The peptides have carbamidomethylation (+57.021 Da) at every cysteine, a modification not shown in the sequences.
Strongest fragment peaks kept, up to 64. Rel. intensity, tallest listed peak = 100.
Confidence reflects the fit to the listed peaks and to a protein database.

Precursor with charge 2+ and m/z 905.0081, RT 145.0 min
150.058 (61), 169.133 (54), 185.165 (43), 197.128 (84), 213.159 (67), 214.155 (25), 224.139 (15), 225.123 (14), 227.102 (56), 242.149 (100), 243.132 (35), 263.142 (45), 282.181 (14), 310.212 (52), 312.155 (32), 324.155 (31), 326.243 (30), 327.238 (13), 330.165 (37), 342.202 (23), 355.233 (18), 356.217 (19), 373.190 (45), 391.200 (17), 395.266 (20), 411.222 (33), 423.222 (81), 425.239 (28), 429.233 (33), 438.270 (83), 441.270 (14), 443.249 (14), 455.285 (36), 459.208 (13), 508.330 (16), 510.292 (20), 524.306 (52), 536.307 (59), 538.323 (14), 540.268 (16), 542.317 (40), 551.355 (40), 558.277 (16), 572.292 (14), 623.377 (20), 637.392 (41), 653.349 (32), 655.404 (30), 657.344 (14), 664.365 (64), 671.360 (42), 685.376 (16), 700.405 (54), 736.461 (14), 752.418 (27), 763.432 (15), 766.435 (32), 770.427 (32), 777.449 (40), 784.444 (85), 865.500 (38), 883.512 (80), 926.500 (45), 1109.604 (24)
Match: VILESIEVPEPVIQLM
Reliability: confident
Mods: none
Molecular formula: C83H141N17O25S
Monoisotopic mass: 1808.0005 Da
Error: +0.6 ppm
Intensity explained: 63%
Bonds covered: 11 of 15
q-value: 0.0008
Source protein: Elongation factor G (fusA, Q8DVV4)
Location: 395-410
Organism: Streptococcus mutans
Precursor neutral mass: 1808.002 Da
Specificity: one end was not made by the enzyme
Interpreted peaks:
- b7+, 784.444
- int(PVIQ), 438.270
- int(VPEP), 423.222
- b8+, 883.512
- b2+, 213.159
- int(PEPVIQ), 664.365
- y1+, 150.058
- int(PEPVI), 536.307
- y6+, 700.405
- int(PVI), 310.212
- b5-H2O+, 524.306
- y3-H2O+, 373.190
- y8+, 926.500
- y2+, 263.142
- a2+, 185.165
- b6-H2O+, 637.392
- b5+, 542.317
- int(PVIQL), 551.355
- b8-H2O+, 865.500
- int(LES), 330.165
- b4+, 455.285
- int(SIEV), 429.233
- b7-H2O+, 766.435
- int(LES-H2O), 312.155
- int(PEP), 324.155
- b6+, 655.404
- b3+, 326.243
- b10+, 1109.604
- int(IEV), 342.202
- int(ILE), 356.217
- int(IQL), 355.233
- y3+, 391.200
- int(ILES), 443.249
- int(ESIE), 459.208

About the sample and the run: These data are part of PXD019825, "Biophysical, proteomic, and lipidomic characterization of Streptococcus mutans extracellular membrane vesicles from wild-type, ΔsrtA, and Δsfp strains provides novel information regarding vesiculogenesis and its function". This sample is of Streptococcus mutans serotype C origin. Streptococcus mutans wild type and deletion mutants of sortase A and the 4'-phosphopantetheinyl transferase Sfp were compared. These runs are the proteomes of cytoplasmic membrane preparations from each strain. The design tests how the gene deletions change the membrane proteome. Sample details: material: cytoplasmic membrane; medium: Terleckyj defined medium; genotype: wild type. Protein cleavage by trypsin. MS instrument: Q Exactive HF.